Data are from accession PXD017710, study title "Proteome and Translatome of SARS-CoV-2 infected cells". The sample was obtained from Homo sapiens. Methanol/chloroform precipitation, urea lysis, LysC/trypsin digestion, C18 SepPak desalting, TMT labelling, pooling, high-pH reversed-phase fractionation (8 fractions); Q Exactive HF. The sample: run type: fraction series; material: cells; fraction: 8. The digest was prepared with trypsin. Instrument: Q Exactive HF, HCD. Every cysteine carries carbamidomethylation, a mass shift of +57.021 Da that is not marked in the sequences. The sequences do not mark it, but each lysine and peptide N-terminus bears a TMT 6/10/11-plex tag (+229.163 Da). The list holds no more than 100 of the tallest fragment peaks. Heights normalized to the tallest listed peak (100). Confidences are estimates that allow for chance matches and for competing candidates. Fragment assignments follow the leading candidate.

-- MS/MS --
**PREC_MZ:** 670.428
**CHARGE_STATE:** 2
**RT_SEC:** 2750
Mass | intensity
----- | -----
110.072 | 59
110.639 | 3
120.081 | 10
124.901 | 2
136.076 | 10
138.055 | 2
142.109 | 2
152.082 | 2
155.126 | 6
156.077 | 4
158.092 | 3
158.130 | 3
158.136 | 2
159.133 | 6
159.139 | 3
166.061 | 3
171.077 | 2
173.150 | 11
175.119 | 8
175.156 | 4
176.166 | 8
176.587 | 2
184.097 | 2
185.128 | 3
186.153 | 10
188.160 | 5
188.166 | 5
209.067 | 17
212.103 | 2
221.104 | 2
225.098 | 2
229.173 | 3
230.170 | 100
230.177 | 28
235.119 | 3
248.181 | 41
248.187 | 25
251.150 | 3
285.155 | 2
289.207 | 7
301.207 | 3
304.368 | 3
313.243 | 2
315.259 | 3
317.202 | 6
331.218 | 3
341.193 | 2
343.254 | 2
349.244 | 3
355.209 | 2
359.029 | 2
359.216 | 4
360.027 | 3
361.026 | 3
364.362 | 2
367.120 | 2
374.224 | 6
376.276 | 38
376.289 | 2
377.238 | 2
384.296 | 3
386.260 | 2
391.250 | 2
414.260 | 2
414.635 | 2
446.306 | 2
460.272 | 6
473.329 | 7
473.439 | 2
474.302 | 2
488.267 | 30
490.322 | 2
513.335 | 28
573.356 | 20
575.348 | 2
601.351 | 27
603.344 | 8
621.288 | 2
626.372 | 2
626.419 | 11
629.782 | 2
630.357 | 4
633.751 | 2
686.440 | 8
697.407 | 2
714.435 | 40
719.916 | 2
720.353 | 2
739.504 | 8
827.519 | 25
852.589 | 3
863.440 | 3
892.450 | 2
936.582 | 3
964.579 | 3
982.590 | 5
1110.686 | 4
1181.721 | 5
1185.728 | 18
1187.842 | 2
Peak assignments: 376.276 (y1 +K), 513.335 (y2 +H), 626.419 (y3 +L), 739.504 (y4 +L), 852.589 (y5 +I), 317.202 (b1 +S), 374.224 (b2 +G), 488.267 (b3 +N), 601.351 (b4 +I), 714.435 (b5 +L), 827.519 (b6 +L), 964.579 (b7 +H), 697.407 (b5-NH3), 289.207 (a1), 460.272 (a3), 573.356 (a4), 686.440 (a5), 936.582 (a7), 285.155 (int GNI), 110.072 (H immonium), 230.170 (whole tag)
Assignment: SGNILLHK
Confidence: secure
Molecular formula: C55[13C]8H108N14[15N]2O15 | Calculated monoisotopic mass: 1338.8389 Da | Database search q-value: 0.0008 | Organism: Homo sapiens